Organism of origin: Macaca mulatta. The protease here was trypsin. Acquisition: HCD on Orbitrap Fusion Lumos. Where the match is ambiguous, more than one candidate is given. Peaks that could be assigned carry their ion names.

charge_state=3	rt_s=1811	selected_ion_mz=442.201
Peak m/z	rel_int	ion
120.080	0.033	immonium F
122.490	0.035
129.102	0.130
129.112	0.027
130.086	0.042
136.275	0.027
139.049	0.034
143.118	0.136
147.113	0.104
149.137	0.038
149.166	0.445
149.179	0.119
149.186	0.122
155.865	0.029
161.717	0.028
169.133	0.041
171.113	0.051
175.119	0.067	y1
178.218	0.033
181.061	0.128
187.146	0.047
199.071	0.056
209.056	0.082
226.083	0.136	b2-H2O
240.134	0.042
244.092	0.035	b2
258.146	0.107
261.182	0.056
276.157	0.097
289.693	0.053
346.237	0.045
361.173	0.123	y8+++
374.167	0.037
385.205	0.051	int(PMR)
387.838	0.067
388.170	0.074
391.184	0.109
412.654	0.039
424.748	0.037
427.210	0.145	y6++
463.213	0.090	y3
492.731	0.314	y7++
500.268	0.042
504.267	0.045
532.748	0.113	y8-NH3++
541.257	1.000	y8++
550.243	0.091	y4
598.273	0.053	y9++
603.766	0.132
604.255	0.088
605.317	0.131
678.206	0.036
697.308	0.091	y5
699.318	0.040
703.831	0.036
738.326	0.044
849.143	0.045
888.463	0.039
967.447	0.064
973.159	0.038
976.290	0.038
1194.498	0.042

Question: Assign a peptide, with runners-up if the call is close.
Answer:
  ENPMRFSC[Carbamidomethyl]QR | 99%